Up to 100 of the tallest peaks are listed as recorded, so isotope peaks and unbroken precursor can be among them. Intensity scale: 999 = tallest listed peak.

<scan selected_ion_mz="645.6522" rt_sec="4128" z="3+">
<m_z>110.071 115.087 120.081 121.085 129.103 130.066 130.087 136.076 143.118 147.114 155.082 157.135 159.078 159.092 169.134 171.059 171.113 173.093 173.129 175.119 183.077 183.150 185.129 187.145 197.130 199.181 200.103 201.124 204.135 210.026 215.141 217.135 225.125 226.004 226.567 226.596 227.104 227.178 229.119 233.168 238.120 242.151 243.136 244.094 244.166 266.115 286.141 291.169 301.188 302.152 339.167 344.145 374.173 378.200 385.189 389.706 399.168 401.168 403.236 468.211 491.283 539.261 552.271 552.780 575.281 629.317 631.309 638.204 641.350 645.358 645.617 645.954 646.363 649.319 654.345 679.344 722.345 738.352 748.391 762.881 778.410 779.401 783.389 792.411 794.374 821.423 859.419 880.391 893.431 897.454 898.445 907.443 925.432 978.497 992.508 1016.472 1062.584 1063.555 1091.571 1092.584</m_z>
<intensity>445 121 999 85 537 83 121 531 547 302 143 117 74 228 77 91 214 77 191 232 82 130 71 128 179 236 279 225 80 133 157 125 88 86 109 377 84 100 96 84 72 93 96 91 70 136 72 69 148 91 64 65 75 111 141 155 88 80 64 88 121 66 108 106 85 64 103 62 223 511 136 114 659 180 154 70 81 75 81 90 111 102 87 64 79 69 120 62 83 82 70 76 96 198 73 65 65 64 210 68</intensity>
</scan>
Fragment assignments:
- 129.103: y1-H2O
- 130.087: y1-NH3
- 136.076: Y immonium
- 147.114: y1
- 197.130: a2
- 204.135: y2
- 225.125: b2
- 291.169: y3
- 339.167: b3
- 378.200: y4
- 468.211: b4
- 491.283: y5
- 654.345: y6
- 783.389: y7
- 925.432: b8
- 992.508: y9-H2O
Proposed sequence: [-17.0265]-QLNEAEKELNEYLSSGK
Chance of being right: 99%
Other candidates: none
PTMs: cyclisation to pyroglutamate on the N-terminus
Calculated monoisotopic mass: 1933.9269 Da
Mass error: +4.1 ppm
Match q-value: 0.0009
Order not shown by the fragments: Q1-L2, A5-E8, L9-N10

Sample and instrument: Material from Arabidopsis thaliana was analysed. Conditions of this sample: strain: Col-0; genotype: wild type; treatment: 15N metabolic labelling. The digest was prepared with trypsin. Fragment spectra were generated by HCD and measured on Orbitrap Exploris 240.